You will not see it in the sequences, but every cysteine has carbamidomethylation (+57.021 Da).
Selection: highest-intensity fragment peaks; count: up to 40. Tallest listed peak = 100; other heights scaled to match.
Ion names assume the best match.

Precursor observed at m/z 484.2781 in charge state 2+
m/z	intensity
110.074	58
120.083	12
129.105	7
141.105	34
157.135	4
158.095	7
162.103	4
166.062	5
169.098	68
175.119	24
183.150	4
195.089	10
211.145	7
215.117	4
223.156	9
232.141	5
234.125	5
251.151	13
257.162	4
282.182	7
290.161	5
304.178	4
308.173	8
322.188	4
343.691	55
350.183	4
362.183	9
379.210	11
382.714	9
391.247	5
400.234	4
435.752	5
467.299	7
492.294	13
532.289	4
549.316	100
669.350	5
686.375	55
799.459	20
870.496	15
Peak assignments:
- 175.119: y1+ +R
- 232.141: y2+ +G
- 379.210: y3+ +F
- 492.294: y4+ +L
- 549.316: y5+ +G
- 686.375: y6+ +H
- 343.691: y6++
- 799.459: y7+ +L
- 400.234: y7++
- 870.496: y8+ +A
- 435.752: y8++
- 169.098: b2+ +PA
- 282.182: b3+ +L
- 158.095: y1-NH3+
- 215.117: y2-NH3+
- 362.183: y3-NH3+
- 532.289: y5-NH3+
- 669.350: y6-NH3+
- 141.105: a2+
- 195.089: HG internal
- 223.156: LH-CO internal
- 251.151: LH internal
- 308.173: LHG internal
- 322.188: ALH internal
- 120.083: imm F
Possible identities:
1. PALHGLFGR (confidence 99%)
Modified residues: none
Formula: C45H70N14O10
Mass error: +1.8 ppm
Share of listed intensity explained: 79%
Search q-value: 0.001
Protein: Cytochrome c (cyc-1, P00048)
Residues: 35-43
Precursor neutral mass: 966.542 Da
Cleavage: one end was not made by the enzyme
Order not shown by the fragments: none

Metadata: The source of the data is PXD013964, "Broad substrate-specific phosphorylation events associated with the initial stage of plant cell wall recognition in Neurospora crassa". Organism of origin: Neurospora crassa. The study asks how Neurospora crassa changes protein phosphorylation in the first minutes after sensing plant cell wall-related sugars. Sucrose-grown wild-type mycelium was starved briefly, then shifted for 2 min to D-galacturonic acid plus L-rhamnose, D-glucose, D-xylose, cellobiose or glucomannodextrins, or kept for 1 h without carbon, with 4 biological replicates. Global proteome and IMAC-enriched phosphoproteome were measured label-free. Experimental condition: strain: FGSC 2489; genotype: wild type; medium: Vogel's salts, pre-grown on 2% sucrose; treatment: D-xylose; dose: 2 mM; time: 2 minute. Digest: trypsin. What were the spectra measured on? Q Exactive.